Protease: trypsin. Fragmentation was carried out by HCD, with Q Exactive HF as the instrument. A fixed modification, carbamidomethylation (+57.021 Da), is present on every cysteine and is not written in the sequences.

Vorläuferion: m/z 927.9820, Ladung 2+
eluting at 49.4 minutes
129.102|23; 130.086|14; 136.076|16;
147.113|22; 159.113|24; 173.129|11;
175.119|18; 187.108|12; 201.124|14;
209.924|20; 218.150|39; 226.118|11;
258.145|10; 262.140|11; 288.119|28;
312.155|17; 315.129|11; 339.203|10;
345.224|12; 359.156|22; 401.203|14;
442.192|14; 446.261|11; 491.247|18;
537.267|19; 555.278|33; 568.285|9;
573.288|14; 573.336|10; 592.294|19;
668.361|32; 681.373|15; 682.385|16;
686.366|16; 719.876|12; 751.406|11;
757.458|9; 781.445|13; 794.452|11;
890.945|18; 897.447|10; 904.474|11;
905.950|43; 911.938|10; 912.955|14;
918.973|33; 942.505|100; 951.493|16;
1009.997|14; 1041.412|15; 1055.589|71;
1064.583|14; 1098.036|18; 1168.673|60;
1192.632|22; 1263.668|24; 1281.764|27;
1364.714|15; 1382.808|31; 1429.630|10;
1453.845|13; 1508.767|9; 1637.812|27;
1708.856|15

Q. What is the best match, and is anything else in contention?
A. [-17.0265]-QIEQIRAELQATGSEAK
Match confidence: near certain

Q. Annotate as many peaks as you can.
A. 147.113 = y1; 218.150 = y2; 491.247 = y5; 592.294 = y6; 904.474 = y9; 751.406 = b6; 951.493 = b8; 1064.583 = b9; 1192.632 = b10; 1263.668 = b11; 1364.714 = b12; 1508.767 = b14; 1637.812 = b15; 1708.856 = b16; 129.102 = y1-H2O; 130.086 = y1-NH3; 201.124 = y2-NH3; 918.973 = precursor-H2O²⁺; 288.119 = internal SEA
Likely co-fragmented peptide: ISEAATLILPYHVAIDK/2 at m/z 927.52, with 262.140 = y2; 401.203 = b4; 446.261 = y4; 573.288 = b6; 682.385 = y6; 942.505 = y8; 1055.589 = y9; 1168.673 = y10; 1281.764 = y11; 1382.808 = y12; 1453.845 = y13